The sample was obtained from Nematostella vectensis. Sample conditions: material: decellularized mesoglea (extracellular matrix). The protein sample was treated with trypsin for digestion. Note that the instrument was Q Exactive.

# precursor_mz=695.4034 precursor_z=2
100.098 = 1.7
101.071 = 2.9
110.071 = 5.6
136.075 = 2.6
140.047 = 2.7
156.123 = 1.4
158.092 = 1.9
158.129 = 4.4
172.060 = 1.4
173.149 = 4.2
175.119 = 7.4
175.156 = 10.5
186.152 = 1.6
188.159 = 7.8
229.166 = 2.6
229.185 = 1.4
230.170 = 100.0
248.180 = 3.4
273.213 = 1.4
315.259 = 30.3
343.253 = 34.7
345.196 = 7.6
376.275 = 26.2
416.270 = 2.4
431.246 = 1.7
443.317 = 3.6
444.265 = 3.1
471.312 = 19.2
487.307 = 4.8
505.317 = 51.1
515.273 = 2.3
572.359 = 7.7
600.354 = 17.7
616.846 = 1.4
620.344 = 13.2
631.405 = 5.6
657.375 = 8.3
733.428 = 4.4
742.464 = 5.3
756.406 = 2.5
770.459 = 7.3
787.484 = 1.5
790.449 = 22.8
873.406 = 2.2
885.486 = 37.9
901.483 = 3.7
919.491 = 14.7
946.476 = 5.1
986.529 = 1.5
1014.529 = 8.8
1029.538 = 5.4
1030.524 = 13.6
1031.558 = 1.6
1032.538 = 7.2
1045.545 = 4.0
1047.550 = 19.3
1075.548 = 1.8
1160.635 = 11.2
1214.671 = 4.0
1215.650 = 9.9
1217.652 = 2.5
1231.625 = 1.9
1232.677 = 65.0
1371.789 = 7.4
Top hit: (tmt)-IQEGLDEK(tmt)
Reliability: very strong, 99%
Next best: n/a
Modifications: a TMT 6/10/11-plex tag on the N-terminus and a TMT 6/10/11-plex tag on K8; Explained intensity: 69%; Source protein: Uncharacterized protein (NEMVEDRAFT_v1g204045, A7RYK3); Organism: Nematostella vectensis; Precursor neutral mass: 1388.792 Da; Order not shown by the fragments: none
Peak labels:
100.098 = 1.7 (n/a)
101.071 = 2.9 (Imm-Q)
110.071 = 5.6 (n/a)
136.075 = 2.6 (n/a)
140.047 = 2.7 (n/a)
156.123 = 1.4 (n/a)
158.092 = 1.9 (n/a)
158.129 = 4.4 (n/a)
172.060 = 1.4 (n/a)
173.149 = 4.2 (n/a)
175.119 = 7.4 (n/a)
175.156 = 10.5 (n/a)
186.152 = 1.6 (n/a)
188.159 = 7.8 (n/a)
229.166 = 2.6 (n/a)
229.185 = 1.4 (n/a)
230.170 = 100.0 (whole tag)
248.180 = 3.4 (n/a)
273.213 = 1.4 (n/a)
315.259 = 30.3 (a1)
343.253 = 34.7 (b1)
345.196 = 7.6 (n/a)
376.275 = 26.2 (y1)
416.270 = 2.4 (n/a)
431.246 = 1.7 (n/a)
443.317 = 3.6 (a2)
444.265 = 3.1 (n/a)
471.312 = 19.2 (b2)
487.307 = 4.8 (y2-H2O)
505.317 = 51.1 (y2)
515.273 = 2.3 (y7-H2O^2)
572.359 = 7.7 (a3)
600.354 = 17.7 (b3)
616.846 = 1.4 (n/a)
620.344 = 13.2 (y3)
631.405 = 5.6 (n/a)
657.375 = 8.3 (b4)
733.428 = 4.4 (y4)
742.464 = 5.3 (a5)
756.406 = 2.5 (n/a)
770.459 = 7.3 (b5)
787.484 = 1.5 (n/a)
790.449 = 22.8 (y5)
873.406 = 2.2 (n/a)
885.486 = 37.9 (b6)
901.483 = 3.7 (y6-H2O)
919.491 = 14.7 (y6)
946.476 = 5.1 (n/a)
986.529 = 1.5 (a7)
1014.529 = 8.8 (b7)
1029.538 = 5.4 (y7-H2O)
1030.524 = 13.6 (y7-NH3)
1031.558 = 1.6 (n/a)
1032.538 = 7.2 (n/a)
1045.545 = 4.0 (n/a)
1047.550 = 19.3 (y7)
1075.548 = 1.8 (n/a)
1160.635 = 11.2 (n/a)
1214.671 = 4.0 (n/a)
1215.650 = 9.9 (n/a)
1217.652 = 2.5 (n/a)
1231.625 = 1.9 (n/a)
1232.677 = 65.0 (n/a)
1371.789 = 7.4 (n/a)